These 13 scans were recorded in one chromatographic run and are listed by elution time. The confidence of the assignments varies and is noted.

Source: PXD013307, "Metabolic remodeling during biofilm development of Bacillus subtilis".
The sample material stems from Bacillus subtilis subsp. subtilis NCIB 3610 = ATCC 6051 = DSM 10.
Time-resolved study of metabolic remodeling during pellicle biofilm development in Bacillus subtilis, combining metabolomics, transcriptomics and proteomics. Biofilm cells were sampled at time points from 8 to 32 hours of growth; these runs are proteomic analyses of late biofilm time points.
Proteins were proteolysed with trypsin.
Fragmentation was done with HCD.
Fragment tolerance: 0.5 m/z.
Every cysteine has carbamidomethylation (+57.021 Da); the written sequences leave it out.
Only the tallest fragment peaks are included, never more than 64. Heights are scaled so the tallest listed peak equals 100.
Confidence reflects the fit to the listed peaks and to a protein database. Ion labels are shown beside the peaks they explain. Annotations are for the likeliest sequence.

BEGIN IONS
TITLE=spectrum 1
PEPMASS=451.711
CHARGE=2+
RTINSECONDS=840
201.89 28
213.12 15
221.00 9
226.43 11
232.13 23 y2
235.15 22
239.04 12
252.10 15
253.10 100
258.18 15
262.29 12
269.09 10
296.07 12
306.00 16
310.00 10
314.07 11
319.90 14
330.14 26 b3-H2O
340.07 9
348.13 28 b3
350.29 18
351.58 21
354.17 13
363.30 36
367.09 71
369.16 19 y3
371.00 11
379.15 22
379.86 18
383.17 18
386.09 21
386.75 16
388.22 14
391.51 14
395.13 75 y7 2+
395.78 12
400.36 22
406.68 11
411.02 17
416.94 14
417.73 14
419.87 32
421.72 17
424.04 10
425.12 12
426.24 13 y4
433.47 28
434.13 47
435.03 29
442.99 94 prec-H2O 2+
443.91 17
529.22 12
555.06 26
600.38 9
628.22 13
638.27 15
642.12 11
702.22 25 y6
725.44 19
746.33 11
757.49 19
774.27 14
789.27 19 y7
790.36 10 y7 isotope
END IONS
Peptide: ISM(ox)EGHGR
Match probability: 0.80

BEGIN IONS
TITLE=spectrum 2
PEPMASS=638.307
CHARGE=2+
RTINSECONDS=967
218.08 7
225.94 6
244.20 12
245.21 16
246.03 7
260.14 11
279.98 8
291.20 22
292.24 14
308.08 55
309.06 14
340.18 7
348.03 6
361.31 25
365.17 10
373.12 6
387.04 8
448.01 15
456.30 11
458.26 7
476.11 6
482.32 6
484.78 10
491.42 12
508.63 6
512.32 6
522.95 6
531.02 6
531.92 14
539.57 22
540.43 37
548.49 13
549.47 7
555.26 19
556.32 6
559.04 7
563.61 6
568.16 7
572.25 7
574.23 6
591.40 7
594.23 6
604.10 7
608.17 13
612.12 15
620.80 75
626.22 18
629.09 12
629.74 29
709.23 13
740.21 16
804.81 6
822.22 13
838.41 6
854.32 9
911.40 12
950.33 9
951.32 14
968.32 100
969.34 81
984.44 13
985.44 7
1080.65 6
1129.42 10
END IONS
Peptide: none found

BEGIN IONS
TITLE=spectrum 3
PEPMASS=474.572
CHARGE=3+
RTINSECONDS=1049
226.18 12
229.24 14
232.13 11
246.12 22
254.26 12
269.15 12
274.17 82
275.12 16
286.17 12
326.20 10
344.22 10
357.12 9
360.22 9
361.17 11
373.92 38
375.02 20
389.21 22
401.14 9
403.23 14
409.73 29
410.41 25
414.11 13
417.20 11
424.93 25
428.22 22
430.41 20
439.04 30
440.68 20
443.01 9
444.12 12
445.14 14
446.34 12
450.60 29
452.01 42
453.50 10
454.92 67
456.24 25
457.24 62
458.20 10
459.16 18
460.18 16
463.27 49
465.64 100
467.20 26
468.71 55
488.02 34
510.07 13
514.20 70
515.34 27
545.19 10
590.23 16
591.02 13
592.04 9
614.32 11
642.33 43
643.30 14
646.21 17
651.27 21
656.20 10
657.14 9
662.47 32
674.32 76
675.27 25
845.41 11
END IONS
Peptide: unknown

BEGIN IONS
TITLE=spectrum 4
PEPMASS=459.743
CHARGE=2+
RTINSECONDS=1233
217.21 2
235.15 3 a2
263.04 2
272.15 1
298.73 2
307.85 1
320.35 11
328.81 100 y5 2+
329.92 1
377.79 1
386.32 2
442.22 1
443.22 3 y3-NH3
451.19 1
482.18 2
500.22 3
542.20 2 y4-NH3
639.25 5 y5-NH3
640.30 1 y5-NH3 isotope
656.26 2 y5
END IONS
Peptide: FDPVRER
Match probability: 0.70

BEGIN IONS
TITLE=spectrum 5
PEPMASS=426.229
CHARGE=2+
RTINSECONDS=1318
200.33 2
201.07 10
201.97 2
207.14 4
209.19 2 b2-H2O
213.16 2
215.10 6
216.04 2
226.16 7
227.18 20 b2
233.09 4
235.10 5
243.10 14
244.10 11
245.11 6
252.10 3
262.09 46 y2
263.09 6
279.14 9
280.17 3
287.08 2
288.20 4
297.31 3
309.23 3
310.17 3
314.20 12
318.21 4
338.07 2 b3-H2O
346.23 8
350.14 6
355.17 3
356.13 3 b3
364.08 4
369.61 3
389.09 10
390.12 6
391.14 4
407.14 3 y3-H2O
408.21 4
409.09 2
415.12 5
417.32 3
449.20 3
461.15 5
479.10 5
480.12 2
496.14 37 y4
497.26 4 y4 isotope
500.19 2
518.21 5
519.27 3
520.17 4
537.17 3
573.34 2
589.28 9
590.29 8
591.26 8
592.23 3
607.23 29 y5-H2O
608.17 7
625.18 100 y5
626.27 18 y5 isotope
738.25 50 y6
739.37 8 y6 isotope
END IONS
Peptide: IIEAYDK
Match probability: 0.75

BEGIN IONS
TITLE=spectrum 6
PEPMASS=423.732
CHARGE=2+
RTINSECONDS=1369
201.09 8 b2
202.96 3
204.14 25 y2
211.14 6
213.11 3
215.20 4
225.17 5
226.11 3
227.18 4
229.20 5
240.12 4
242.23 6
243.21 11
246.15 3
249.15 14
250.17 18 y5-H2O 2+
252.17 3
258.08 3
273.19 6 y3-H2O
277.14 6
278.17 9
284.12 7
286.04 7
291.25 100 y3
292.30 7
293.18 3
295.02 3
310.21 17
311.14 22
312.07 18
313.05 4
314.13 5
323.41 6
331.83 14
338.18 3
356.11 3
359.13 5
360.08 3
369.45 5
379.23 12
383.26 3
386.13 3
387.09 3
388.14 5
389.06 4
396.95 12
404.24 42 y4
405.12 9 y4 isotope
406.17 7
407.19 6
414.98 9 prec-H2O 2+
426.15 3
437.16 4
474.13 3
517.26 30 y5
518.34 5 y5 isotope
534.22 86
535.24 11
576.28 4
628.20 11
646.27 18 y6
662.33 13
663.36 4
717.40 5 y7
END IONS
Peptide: EAELISGK
Match probability: 0.90
Organism: Bacillus subtilis
Residues the ladder does not order: G7-K8

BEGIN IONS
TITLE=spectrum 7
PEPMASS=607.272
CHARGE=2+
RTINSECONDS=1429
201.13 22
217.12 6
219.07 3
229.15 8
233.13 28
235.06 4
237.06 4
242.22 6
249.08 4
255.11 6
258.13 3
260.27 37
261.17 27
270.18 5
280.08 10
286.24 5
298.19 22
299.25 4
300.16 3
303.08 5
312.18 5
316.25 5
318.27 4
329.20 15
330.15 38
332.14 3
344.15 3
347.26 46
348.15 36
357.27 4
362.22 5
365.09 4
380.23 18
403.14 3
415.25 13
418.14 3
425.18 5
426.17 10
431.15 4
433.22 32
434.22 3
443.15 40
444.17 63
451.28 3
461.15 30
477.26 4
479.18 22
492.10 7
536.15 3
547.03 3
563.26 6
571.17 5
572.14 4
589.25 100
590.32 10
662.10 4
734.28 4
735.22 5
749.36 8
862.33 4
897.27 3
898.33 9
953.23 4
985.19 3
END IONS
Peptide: unknown

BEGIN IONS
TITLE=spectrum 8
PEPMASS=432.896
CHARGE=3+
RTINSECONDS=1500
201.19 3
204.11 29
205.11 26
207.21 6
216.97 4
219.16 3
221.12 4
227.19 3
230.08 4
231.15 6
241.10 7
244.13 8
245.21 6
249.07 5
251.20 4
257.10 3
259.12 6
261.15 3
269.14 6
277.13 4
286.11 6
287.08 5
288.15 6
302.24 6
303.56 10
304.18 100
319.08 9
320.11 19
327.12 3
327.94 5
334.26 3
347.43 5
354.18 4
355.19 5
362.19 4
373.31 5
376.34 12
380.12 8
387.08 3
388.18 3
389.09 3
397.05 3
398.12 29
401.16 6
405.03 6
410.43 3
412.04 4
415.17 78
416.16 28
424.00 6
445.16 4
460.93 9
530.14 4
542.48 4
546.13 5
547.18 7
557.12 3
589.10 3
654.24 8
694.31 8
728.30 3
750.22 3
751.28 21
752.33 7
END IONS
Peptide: no reliable match

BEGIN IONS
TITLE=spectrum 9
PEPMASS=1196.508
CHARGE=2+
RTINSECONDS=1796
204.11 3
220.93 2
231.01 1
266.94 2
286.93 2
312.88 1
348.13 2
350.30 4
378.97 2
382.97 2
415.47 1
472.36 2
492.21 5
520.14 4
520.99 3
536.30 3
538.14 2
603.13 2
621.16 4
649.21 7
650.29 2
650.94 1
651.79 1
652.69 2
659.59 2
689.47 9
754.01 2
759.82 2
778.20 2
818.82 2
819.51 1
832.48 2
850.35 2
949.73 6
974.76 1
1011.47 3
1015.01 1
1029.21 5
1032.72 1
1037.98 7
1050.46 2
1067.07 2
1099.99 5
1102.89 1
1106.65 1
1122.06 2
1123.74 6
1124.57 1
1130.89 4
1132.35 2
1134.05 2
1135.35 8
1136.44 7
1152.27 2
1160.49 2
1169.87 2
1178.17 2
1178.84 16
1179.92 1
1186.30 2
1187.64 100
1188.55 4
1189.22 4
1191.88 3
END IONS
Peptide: no reliable match

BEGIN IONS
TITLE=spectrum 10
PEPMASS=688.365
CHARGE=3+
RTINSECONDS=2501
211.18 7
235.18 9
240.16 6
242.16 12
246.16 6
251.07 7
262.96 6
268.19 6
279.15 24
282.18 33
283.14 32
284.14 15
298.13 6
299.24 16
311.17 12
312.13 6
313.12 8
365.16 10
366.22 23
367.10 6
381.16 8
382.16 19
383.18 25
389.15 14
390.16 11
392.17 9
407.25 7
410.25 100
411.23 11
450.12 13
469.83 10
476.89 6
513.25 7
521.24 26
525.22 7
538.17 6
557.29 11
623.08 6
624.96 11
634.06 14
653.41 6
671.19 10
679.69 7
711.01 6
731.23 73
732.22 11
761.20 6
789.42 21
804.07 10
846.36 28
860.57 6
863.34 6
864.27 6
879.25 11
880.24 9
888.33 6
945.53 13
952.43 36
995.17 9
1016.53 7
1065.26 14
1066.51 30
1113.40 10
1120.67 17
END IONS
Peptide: not identified

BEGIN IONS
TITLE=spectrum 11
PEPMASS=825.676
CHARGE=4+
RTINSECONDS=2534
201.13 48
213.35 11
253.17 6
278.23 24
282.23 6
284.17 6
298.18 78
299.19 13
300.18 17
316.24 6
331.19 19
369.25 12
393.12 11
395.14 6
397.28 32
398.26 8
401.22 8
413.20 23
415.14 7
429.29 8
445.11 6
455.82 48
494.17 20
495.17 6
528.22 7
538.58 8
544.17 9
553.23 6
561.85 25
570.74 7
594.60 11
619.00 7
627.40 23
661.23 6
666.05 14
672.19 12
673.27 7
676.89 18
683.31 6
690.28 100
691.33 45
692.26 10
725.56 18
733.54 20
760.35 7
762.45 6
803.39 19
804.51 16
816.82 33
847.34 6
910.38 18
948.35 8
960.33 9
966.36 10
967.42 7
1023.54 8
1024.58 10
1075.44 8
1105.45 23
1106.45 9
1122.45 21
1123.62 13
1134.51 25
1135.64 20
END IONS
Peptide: unassigned

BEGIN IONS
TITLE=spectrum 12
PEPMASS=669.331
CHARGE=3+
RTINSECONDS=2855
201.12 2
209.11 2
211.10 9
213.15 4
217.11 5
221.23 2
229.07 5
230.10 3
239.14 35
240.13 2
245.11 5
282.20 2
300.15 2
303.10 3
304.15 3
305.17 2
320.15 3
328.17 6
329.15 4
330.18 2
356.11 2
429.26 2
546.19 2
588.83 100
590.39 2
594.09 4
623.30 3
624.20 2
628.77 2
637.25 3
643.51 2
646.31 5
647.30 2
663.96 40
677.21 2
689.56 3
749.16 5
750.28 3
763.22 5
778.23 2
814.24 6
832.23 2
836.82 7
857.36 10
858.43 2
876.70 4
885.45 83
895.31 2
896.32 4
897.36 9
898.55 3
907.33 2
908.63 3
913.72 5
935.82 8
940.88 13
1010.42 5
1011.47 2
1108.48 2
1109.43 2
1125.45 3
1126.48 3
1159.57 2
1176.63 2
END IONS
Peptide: no peptide assigned

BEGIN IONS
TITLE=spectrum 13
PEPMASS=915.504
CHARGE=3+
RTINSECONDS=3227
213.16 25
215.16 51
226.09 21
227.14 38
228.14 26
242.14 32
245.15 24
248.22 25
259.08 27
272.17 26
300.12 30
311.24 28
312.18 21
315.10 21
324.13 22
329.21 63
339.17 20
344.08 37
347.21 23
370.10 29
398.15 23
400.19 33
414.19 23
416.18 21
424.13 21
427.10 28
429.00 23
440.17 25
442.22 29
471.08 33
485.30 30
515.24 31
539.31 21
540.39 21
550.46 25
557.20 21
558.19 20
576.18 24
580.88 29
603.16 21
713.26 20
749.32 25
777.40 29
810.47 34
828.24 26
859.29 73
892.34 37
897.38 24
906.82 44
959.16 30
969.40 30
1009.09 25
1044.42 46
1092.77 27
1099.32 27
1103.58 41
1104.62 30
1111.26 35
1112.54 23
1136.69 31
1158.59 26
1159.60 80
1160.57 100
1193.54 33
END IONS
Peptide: not identified